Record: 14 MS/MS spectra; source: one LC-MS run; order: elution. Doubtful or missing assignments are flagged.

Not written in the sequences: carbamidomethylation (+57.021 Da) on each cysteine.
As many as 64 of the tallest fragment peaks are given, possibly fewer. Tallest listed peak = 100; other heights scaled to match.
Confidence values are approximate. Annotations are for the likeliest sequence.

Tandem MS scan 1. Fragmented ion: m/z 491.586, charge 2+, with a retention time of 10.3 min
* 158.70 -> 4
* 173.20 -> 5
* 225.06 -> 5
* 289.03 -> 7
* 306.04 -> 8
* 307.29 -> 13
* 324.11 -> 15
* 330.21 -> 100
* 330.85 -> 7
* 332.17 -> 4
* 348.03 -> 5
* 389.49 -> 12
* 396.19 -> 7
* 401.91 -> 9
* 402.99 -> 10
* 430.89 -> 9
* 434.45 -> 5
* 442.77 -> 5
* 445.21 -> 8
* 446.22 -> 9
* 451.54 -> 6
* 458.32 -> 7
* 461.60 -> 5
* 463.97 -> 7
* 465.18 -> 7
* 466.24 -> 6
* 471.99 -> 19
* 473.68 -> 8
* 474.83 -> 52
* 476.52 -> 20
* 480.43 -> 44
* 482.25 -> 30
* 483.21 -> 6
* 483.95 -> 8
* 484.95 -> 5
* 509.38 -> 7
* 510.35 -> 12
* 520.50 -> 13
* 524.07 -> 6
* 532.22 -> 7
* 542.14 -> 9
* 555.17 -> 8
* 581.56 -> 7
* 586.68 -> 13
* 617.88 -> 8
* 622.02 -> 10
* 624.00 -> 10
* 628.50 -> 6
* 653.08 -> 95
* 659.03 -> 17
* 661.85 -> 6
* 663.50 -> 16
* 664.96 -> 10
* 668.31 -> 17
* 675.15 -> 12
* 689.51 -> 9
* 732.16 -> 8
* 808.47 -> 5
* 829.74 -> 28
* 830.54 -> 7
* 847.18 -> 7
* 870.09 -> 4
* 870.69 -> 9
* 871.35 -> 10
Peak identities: no assignments
ID: none found
Observed mass: 981.157 Da

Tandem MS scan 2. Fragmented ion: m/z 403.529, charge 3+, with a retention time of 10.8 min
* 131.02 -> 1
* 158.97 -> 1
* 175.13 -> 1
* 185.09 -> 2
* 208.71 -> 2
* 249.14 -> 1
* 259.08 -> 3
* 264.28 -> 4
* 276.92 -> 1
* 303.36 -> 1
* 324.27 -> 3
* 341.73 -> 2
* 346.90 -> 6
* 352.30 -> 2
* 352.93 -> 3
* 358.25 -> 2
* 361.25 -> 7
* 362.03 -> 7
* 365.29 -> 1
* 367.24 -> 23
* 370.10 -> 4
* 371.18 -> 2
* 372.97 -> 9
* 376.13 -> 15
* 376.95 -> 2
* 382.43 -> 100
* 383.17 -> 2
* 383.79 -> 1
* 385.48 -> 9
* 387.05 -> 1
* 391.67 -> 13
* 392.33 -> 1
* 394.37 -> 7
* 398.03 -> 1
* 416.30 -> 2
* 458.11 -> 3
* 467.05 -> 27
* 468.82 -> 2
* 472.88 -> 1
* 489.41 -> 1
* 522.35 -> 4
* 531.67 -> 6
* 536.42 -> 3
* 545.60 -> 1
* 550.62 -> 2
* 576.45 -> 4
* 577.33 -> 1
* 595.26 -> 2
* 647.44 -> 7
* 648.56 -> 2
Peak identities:
341.73,y5++
385.48,y6++
467.05,y7++
376.13,y6-H2O++
259.08,b2-H2O
ID: M[Oxidation]EYSHEIKR (confidence 99%)
Formula: C51H81N15O17S
Matched intensity: 18%
Cleavages seen: 3 of 8
Observed mass: 1207.565 Da

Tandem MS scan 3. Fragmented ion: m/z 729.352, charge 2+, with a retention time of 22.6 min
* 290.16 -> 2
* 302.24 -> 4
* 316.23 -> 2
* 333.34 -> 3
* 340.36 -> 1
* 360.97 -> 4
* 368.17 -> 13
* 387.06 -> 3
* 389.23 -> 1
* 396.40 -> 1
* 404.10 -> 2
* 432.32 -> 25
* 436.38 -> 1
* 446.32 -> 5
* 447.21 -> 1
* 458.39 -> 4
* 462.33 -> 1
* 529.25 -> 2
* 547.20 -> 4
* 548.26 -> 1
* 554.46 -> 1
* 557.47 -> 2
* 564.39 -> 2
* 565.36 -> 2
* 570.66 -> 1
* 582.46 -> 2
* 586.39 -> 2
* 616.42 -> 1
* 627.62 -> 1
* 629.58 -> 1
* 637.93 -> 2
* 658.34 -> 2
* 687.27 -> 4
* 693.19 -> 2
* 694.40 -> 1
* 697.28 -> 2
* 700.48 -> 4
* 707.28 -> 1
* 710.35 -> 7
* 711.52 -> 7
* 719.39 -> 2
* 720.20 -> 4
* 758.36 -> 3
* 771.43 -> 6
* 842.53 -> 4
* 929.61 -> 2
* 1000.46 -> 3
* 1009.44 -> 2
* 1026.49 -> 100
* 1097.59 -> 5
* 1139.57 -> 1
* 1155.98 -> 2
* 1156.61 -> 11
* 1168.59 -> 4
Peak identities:
432.32,y4
1009.44,y9
1156.61,y10
302.24,b3
1026.49,b9
1097.59,b10
ID: TSLFDFDISADAR (confidence 55%) / anything else (confidence 45%)
Observed mass: 1456.689 Da

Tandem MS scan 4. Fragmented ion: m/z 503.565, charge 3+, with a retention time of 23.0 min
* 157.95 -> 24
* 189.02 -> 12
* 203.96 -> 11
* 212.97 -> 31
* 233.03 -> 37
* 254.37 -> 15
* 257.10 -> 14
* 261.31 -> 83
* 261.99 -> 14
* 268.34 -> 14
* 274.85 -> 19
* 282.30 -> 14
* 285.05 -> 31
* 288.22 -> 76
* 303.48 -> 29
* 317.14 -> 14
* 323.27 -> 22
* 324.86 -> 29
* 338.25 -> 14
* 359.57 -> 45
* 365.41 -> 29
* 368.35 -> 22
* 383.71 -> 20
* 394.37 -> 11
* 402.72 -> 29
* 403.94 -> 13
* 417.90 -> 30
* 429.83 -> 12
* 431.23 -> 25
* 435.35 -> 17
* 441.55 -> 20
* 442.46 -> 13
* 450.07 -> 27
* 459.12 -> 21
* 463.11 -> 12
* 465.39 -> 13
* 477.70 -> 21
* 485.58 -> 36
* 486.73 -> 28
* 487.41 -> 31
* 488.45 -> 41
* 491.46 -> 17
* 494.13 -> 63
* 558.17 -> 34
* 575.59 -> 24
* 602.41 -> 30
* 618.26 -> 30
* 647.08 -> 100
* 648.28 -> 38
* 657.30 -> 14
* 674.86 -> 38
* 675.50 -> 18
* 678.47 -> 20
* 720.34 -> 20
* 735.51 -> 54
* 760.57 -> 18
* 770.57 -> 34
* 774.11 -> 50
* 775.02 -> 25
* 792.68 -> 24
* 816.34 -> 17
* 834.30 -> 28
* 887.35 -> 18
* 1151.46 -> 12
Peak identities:
488.45,y4
324.86,y5++
735.51,y6
368.35,y6++
834.30,y7
417.90,y7++
338.25,b6++
431.23,b8++
575.59,b10++
558.17,b5-H2O
ID: ATNCEVVSCELAR (confidence 90%)
Formula: C59H101N19O23S2
Matched intensity: 17%
Cleavages seen: 5 of 12
Organism: Acetobacterium wieringae
Observed mass: 1507.673 Da

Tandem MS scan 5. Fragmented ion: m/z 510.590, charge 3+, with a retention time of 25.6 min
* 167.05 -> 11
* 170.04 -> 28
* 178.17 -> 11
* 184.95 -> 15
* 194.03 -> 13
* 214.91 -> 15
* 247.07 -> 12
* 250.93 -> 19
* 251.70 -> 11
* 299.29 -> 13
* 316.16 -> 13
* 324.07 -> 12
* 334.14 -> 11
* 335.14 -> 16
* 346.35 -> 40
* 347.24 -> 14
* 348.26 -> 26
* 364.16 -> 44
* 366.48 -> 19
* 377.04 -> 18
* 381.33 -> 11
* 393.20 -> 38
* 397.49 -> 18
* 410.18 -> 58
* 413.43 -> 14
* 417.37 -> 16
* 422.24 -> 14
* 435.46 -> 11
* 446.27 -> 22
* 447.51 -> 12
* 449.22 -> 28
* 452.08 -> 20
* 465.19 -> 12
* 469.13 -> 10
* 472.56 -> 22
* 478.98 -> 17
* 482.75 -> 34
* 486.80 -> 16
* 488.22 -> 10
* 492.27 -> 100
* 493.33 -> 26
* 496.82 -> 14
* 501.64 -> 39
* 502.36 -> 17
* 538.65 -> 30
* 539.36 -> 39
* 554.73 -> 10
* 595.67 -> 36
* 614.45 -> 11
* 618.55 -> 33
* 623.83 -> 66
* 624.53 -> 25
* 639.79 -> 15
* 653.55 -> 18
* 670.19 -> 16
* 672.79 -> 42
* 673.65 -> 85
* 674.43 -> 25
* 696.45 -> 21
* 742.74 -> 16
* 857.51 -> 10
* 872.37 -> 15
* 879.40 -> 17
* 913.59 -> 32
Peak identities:
335.14,y2
422.24,y3
913.59,y8
538.65,y9++
595.67,y10++
623.83,y11++
673.65,y12++
184.95,b2
393.20,b8++
554.73,b11++
167.05,b2-H2O
ID: ALVGIYPADHASCR (confidence 90%)
Formula: C66H104N20O20S
Matched intensity: 23%
Cleavages seen: 8 of 13
Observed mass: 1528.748 Da

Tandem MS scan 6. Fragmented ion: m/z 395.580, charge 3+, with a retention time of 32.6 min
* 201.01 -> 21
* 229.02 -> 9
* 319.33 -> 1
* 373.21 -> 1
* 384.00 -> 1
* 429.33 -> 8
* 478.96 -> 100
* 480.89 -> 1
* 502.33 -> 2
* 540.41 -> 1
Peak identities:
429.33,y7++
478.96,y8++
229.02,b2
201.01,a2
ID: DIVNKLEIIK (confidence 90%)
Formula: C54H97N13O16
Matched intensity: 95%
Cleavages seen: 2 of 9
Observed mass: 1183.718 Da

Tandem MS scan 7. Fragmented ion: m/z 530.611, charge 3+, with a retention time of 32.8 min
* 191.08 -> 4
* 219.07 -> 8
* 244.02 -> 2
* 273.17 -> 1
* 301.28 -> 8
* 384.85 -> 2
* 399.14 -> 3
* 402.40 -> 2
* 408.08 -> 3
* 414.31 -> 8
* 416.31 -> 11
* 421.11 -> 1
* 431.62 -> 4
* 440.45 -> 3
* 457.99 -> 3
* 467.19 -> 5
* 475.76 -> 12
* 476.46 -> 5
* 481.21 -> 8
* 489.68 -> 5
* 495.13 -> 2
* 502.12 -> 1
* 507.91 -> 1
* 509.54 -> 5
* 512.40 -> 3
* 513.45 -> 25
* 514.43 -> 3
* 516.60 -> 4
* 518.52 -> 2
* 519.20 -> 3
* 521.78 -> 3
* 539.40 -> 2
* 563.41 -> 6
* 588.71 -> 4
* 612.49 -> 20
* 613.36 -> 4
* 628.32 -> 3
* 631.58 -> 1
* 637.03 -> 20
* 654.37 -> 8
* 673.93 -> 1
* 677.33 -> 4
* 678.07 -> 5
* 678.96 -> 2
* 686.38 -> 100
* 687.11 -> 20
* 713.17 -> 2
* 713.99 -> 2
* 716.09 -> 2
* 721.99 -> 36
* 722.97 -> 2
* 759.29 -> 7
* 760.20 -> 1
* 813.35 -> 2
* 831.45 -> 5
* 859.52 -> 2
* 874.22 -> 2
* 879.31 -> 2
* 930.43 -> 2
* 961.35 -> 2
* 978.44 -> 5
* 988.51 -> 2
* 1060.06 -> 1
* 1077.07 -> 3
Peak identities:
301.28,y3
414.31,y4
513.45,y5
612.49,y6
988.51,y9
563.41,y10++
637.03,y11++
686.38,y12++
721.99,y13++
219.07,b2
831.45,b7
416.31,b7++
978.44,b8
489.68,b8++
539.40,b9++
475.76,y13-H2O+++
813.35,b7-H2O
191.08,a2
514.43,y5 M+1
613.36,y6 M+1
ID: FAVM[Oxidation]HNDFVVLGPK (confidence 99%)
Formula: C74H112N18O19S
Matched intensity: 67%
Cleavages seen: 10 of 13
Observed mass: 1588.811 Da

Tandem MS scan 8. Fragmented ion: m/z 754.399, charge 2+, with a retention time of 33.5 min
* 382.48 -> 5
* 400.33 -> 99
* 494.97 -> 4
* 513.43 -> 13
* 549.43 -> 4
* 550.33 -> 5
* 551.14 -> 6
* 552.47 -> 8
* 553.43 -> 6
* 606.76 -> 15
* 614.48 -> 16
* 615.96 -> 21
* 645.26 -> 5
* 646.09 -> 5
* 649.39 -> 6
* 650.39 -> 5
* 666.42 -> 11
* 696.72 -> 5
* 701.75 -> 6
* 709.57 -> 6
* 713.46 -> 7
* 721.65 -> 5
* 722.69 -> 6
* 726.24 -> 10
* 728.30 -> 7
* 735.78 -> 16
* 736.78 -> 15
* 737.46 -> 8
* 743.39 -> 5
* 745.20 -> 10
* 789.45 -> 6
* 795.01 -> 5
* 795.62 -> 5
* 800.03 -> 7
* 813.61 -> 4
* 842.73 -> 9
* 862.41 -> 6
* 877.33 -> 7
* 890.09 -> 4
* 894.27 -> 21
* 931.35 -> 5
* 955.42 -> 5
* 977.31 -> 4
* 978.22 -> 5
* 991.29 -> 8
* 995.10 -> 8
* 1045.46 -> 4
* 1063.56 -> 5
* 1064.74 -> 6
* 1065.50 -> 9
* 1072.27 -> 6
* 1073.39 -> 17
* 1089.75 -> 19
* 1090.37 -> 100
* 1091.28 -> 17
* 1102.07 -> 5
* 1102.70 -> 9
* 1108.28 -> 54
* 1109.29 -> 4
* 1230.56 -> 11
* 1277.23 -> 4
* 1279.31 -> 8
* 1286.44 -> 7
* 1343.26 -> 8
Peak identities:
400.33,y4
513.43,y5
614.48,y6
713.46,y7
842.73,y8
1102.70,y10
1230.56,y11
615.96,y11++
666.42,b5
894.27,b7
1108.28,b9
649.39,b5-NH3
877.33,b7-NH3
1109.29,b9 M+1
ID: NYQM[Oxidation]LEVTIPVGK (confidence 99%)
Formula: C67H110N16O21S
Matched intensity: 39%
Cleavages seen: 7 of 12
Organism: Acetobacterium wieringae
Observed mass: 1506.783 Da

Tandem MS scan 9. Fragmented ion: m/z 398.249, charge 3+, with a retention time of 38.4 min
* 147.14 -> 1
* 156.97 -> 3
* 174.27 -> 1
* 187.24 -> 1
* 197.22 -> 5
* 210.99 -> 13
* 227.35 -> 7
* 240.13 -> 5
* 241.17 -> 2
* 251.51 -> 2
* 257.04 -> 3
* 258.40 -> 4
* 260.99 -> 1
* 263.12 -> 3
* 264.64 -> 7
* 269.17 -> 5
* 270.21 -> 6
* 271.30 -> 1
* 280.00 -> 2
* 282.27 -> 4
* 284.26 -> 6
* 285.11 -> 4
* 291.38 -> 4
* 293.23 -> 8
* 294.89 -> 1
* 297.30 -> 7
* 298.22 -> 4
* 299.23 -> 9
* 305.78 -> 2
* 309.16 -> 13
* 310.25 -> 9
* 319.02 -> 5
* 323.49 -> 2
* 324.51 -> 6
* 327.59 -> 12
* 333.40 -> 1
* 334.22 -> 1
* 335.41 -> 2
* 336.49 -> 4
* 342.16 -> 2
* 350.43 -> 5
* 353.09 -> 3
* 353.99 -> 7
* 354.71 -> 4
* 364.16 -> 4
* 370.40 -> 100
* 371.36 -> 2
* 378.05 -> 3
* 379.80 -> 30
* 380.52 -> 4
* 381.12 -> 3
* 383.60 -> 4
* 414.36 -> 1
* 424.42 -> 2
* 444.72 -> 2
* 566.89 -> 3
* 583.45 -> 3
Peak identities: no assignments
ID: not identified
Observed mass: 1191.725 Da

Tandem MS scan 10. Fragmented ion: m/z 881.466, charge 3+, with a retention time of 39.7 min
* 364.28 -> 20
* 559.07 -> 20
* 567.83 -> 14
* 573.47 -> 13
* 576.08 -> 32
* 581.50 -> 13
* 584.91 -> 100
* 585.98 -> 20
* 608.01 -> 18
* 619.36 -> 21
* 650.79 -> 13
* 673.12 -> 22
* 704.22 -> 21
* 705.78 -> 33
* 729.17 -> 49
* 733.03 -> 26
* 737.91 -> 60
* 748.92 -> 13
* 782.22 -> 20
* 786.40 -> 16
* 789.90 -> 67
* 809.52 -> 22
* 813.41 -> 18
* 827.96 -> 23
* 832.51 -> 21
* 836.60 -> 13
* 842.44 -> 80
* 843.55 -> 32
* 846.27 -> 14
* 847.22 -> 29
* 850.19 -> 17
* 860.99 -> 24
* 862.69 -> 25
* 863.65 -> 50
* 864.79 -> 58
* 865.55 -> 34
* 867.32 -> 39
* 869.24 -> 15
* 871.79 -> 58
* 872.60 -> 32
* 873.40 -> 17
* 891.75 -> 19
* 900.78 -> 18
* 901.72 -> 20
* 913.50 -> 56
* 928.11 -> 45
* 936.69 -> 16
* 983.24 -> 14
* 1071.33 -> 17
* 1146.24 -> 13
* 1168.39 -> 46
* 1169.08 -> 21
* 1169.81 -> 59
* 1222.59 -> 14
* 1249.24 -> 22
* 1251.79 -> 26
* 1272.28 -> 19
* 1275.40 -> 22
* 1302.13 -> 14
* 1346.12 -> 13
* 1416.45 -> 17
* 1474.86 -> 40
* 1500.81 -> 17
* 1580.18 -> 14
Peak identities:
842.44,y10
913.50,y11
1071.33,y13
1168.39,y14
584.91,y14++
1474.86,b14
737.91,b14++
786.40,b15++
900.78,b18++
1222.59,y15-NH3
843.55,y10 M+1
ID: SIIEDVLKEM[Oxidation]TGAAPASAPAASAAGAVK (confidence 90%)
Formula: C113H192N30O40S
Matched intensity: 27%
Cleavages seen: 4 of 27
Organism: Acetobacterium wieringae
Observed mass: 2641.376 Da

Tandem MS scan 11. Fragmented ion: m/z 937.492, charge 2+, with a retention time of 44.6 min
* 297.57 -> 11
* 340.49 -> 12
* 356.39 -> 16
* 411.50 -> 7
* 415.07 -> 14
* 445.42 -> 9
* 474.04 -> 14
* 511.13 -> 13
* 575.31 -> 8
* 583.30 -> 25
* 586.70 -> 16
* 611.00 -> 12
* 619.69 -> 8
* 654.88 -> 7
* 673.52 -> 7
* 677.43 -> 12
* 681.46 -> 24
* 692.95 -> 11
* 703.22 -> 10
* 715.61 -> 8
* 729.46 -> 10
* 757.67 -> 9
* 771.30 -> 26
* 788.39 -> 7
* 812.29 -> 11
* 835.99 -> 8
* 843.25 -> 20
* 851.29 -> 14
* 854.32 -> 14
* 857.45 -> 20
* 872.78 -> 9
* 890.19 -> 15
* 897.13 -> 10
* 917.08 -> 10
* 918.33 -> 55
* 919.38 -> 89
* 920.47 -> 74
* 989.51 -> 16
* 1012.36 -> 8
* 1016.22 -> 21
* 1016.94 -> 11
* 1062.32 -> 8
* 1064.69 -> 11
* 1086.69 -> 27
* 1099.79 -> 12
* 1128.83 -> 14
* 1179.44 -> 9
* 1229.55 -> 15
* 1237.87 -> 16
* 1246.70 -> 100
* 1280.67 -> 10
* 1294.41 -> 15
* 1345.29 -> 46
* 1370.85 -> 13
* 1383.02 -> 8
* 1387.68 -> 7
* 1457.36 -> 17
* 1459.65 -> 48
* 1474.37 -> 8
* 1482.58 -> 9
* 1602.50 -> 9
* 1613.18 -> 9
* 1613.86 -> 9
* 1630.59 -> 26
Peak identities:
729.46,y7
1086.69,y10
1246.70,y11
1345.29,y12
673.52,y12++
1459.65,y13
851.29,y15++
415.07,b4
788.39,b7
1387.68,b12
1630.59,b15
583.30,y6-NH3
1229.55,y11-NH3
511.13,b5-H2O
611.00,b6-NH3
771.30,b7-NH3
918.33,b8-NH3
ID: TALENVCFPLEISGVPK (confidence 99%)
Formula: C84H136N20O26S
Matched intensity: 39%
Cleavages seen: 8 of 16
Organism: Anaerotignum neopropionicum
Observed mass: 1872.969 Da

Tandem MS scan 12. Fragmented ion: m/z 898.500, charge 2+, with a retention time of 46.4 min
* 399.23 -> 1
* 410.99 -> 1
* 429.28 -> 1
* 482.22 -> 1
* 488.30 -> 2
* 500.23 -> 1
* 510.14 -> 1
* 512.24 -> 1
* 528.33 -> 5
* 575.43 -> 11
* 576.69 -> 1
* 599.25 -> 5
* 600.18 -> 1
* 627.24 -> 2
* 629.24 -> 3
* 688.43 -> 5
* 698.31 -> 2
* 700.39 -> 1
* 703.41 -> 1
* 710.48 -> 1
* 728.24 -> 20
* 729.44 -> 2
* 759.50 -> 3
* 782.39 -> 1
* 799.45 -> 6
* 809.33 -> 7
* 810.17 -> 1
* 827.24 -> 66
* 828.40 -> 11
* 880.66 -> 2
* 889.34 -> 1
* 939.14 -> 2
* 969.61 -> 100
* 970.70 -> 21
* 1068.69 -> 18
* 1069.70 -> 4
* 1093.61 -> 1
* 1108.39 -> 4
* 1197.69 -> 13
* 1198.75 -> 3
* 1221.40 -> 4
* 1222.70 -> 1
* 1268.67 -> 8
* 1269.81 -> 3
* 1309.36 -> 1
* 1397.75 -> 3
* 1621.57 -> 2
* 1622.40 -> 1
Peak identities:
488.30,y4
575.43,y5
688.43,y6
759.50,y7
969.61,y9
1068.69,y10
1197.69,y11
1268.67,y12
1397.75,y13
528.33,b5
599.25,b6
728.24,b7
827.24,b8
1108.39,b11
809.33,b8-H2O
600.18,b6 M+1
810.17,b8-H2O M+1
828.40,b8 M+1
970.70,y9 M+1
1069.70,y10 M+1
1198.75,y11 M+1
1269.81,y12 M+1
ID: VVEAEAEVPLALSEALR (confidence 99%)
Formula: C79H134N20O27
Matched intensity: 88%
Cleavages seen: 9 of 16
Organism: Anaerotignum neopropionicum
Observed mass: 1794.985 Da

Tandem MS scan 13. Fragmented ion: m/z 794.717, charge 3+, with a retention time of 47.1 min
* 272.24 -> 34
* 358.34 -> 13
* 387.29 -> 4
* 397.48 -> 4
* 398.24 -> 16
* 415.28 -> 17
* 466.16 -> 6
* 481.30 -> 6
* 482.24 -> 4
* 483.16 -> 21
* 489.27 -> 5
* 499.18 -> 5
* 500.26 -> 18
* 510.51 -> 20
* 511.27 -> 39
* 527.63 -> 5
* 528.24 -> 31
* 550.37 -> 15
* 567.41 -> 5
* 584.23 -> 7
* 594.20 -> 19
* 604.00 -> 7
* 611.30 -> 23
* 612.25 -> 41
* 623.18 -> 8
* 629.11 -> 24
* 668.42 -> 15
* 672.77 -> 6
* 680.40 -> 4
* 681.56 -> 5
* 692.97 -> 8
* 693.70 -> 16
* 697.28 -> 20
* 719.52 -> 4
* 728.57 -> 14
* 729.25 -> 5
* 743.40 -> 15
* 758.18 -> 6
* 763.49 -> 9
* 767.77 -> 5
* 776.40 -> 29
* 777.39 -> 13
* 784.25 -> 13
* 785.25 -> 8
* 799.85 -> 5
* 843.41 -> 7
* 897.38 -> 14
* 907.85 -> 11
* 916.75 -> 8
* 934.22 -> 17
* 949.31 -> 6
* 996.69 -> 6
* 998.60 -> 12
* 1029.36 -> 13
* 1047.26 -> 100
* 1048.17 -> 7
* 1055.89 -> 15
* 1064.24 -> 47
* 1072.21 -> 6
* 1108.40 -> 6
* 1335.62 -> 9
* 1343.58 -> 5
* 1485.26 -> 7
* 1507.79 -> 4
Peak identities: no assignments
ID: not identified
Observed mass: 2381.129 Da

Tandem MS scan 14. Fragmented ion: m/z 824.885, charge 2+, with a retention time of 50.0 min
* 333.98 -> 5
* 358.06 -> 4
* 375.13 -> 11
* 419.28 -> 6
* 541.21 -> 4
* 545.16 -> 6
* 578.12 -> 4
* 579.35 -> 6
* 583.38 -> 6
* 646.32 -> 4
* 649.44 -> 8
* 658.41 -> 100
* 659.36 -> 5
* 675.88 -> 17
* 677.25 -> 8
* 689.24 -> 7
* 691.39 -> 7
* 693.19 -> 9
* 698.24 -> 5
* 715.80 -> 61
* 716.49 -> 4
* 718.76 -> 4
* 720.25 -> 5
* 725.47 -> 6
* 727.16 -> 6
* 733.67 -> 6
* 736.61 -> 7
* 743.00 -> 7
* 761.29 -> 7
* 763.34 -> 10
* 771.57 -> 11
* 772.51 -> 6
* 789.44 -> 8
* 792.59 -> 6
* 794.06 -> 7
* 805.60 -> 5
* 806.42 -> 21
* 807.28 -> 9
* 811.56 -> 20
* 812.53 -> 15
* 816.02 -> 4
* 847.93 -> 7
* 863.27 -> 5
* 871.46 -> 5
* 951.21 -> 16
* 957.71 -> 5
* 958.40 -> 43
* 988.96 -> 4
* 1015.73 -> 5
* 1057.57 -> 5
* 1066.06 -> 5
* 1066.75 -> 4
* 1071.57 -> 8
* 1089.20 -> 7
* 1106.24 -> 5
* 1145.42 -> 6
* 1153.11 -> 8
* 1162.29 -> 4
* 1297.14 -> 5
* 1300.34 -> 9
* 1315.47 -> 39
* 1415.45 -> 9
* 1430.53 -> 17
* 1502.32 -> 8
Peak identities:
698.24,y6
958.40,y8
1071.57,y9
1315.47,y11
658.41,y11++
1430.53,y12
715.80,y12++
789.44,y13++
333.98,b3
578.12,b5
691.39,b6
951.21,b8
1153.11,b10
1300.34,b11
1415.45,b12
1502.32,b13
ID: AFDPFLM[Oxidation]LDSFDSK (confidence 99%)
Formula: C76H109N15O24S
Matched intensity: 50%
Cleavages seen: 10 of 13
Organism: Acetobacterium wieringae
Observed mass: 1647.755 Da

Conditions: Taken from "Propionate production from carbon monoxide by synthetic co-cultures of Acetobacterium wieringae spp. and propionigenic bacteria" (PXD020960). The study covers Acetobacterium wieringae and Anaerotignum neopropionicum DSM 3847. Sample details: strain: Acetobacterium wieringae strain JM + Anaerotignum neopropionicum DSM 3847; material: cell pellet; treatment: carbon monoxide with 20 mM acetate; medium: basal medium with 1 mM formate, 0.1 g/L yeast extract, 20 mM acetate, CO/N2/CO2 (50:30:20) headspace; time: day 15; extract: SDS lysate, in-gel trypsin digest; fraction: gel slice 3. Enzyme: trypsin. Instrument = LTQ Orbitrap; fragmentation = CID. MS2 resolution: low (0.5 m/z tolerance).